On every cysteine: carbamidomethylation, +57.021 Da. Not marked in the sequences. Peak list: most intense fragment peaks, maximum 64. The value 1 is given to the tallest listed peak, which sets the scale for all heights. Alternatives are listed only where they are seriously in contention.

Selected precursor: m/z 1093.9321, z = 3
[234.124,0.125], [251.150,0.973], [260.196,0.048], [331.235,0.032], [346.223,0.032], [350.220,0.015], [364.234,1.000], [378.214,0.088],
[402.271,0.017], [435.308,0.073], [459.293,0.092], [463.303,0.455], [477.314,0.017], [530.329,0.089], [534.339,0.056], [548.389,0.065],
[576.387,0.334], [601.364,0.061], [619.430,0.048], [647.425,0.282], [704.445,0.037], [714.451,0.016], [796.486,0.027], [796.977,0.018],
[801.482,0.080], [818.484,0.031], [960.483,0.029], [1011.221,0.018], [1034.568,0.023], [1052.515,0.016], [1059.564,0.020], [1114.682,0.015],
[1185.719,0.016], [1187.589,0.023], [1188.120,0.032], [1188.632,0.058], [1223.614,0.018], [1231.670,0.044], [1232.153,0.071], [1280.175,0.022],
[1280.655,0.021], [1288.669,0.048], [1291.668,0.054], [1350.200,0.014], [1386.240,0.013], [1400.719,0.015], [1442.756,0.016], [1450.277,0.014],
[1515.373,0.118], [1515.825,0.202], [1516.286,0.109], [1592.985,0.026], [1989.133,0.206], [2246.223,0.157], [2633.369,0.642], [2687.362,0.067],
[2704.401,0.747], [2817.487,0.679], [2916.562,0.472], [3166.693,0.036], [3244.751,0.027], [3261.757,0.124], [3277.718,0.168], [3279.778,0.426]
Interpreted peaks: 260.196 is y2, 331.235 is y3, 402.271 is y4, 459.293 is y5, 530.329 is y6, 601.364 is y7, 714.451 is y8, 801.482 is y9, 1114.682 is y12, 1185.719 is y13, 796.486 is y16²⁺, 1989.133 is y20, 2246.223 is y23, 1288.669 is y26²⁺, 2633.369 is y27, 2704.401 is y28, 2817.487 is y29, 2916.562 is y30, 3166.693 is y32, 251.150 is b2, 364.234 is b3, 463.303 is b4, 576.387 is b5, 647.425 is b6, 704.445 is b7, 818.484 is b8, 1034.568 is b10, 1291.668 is b13, 2687.362 is y28-NH3, 1450.277 is y30-NH3²⁺, 346.223 is b3-H2O, 435.308 is a4, 548.389 is a5, 619.430 is a6, 3279.778 is p, 350.220 is internal HLV
Proposed peptides:
1. LHLVLAGNSEGAEPNADRLHASILSLAAGAALK, probability 99%
Modified residues: none; Calculated mass: 3278.7735 Da; Mass error: +0.3 ppm; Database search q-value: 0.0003; Protein: Glucose/ribitol dehydrogenase family protein (sdr-1, A0A060HH82); Position in protein: 553-585; Precursor neutral mass: 3278.774 Da

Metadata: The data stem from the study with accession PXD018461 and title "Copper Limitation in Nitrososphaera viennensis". The sample was prepared from Nitrososphaera viennensis EN76. Sample details: strain: EN76; material: cells; treatment: copper limitation (TETA chelator); time: 13 days; extract: TRIzol protein extract. The digestion used trypsin. The mass spectrometer was Q Exactive Plus. The peak lists were processed by MaxQuant, which moves fragments of known charge to their 1+ m/z.